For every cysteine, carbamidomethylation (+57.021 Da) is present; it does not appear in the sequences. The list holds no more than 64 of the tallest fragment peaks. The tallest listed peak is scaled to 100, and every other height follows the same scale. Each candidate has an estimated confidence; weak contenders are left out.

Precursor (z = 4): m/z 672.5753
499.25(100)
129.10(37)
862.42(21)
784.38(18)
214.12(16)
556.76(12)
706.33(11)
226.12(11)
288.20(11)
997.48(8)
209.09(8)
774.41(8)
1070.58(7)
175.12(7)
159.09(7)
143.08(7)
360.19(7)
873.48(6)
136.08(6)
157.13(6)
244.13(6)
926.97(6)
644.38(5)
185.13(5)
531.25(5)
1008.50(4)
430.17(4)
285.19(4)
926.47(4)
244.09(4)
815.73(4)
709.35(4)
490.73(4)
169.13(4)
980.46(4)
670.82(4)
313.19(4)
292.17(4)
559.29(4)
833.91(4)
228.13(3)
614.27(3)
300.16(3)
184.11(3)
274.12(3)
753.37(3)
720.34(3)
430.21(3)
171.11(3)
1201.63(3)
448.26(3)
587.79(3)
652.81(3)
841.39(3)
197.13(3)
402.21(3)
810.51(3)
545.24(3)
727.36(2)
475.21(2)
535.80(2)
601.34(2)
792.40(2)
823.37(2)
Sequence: DKWDQYKGVGVALDDPYENYRR 0.99
Mods: none | Formula: C120H175N33O38 | Intensity explained: 67% | Order taken from the database: D1-K2, Q5-Y6, G10-V11, P16-R21
Fragment annotation:
m/z 499.25: y7^2
m/z 862.42: y15^2
m/z 784.38: y13^2
m/z 214.12: int. GVG
m/z 556.76: y8^2
m/z 706.33: y11^2
m/z 226.12: b2-H2O
m/z 997.48: y7
m/z 175.12: y1
m/z 159.09: W immonium
m/z 136.08: Y immonium
m/z 157.13: int. AL-CO
m/z 244.13: b2
m/z 926.97: y16^2 13C
m/z 185.13: int. AL
m/z 430.17: int. WDQ
m/z 285.19: int. KGV
m/z 926.47: y16^2
m/z 244.09: int. DQ
m/z 490.73: y7-NH3^2
m/z 980.46: y7-NH3
m/z 670.82: y10^2
m/z 313.19: int. GVGV
m/z 292.17: int. YK
m/z 833.91: y14^2
m/z 228.13: int. GVA
m/z 614.27: y9^2
m/z 300.16: int. ALD
m/z 753.37: y19^3
m/z 720.34: y5-NH3
m/z 430.21: b3
m/z 171.11: int. VA
m/z 448.26: int. YKGV
m/z 402.21: a3
m/z 545.24: b4
m/z 823.37: int. PYENYR

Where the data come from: Sample species: Homo sapiens. Conditions of this sample: clinical group: histologically normal; time: fetal; material: ovary; extract: basic reversed-phase peptide fractionation; method: basic reversed-phase fractionation, LTQ Orbitrap Elite; fraction: 08. Peptides were generated by digestion with trypsin. Spectra were acquired by HCD fragmentation.